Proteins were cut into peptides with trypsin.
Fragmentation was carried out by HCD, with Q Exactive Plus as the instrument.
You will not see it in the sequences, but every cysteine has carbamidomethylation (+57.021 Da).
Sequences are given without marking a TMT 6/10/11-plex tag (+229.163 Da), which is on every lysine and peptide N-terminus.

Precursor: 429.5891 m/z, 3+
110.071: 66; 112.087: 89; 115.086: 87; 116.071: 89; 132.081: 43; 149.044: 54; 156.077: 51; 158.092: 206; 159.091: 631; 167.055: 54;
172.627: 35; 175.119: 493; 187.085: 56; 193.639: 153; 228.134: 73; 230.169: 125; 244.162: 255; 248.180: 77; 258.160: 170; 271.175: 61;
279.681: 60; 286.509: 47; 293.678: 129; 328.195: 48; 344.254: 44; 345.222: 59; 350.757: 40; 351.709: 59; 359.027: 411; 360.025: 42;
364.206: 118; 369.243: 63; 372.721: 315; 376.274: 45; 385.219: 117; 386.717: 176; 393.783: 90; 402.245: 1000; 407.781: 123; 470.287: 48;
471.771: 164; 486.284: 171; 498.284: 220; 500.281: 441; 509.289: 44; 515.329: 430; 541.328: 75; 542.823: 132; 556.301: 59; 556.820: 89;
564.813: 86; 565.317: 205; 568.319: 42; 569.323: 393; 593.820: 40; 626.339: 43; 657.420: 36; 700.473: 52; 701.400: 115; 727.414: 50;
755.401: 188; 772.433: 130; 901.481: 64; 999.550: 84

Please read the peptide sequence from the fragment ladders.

Charge 3+ and m/z 429.5891 put the neutral mass of the precursor at 1285.745 Da.

Beginning at water plus a proton (19.018), read the y ions from the C-terminus:
y1 175.119: +156.101 = R
y3 345.222: +170.103 = perhaps A + V, or G + L/I (order unknown)
y4 402.245: +57.023 = G
y5 515.329: +113.084 = L/I
y6 701.400: +186.071 = W
y8 901.481: +200.081 = perhaps A + E (order unknown)
MH+ minus the last y ion: 385.27 = R with the terminal +229.16

b ladder, read from the N-terminal end, beginning with a proton (1.007):
b 772.433: +771.426 = an unresolved gap
b 999.550: +227.117 = perhaps L/I + N, or Q + V (order unknown)
(MH+ - H2O) less the final b ion: 269.19 = perhaps L/I + R (order unknown)

Joining the ladders at b 999.550 and y 345.222: 57.01 = G
Joining the ladders at b 999.550 and y 175.119: 113.09 = L/I

Partial sequence: R[200.081]WLGGLR. Mass does not tell L from I, so L stands for either.

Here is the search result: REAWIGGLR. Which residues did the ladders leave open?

- EA: calculated 200.080, observed 200.081
Whole peptide: calculated 1285.746 Da, measured 1285.745.

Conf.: secure
Fragment matches: imm. R-NH3 112.09, y1-NH3 158.09, imm. W 159.09, y1 175.12, b1^2 193.64, internal IGG 228.13, tag ion 230.17, b2^2 258.16, y2-NH3 271.18, b3^2 293.68, y3-NH3 328.20, y3 345.22, y4-NH3 385.22, b4^2 386.72, y4 402.25, b6^2 471.77, b2-NH3 498.28, b7^2 500.28, y5 515.33, b8^2 556.82, b3-NH3 569.32, y6 701.40, b4-NH3 755.40, b4 772.43, y8 901.48, b7 999.55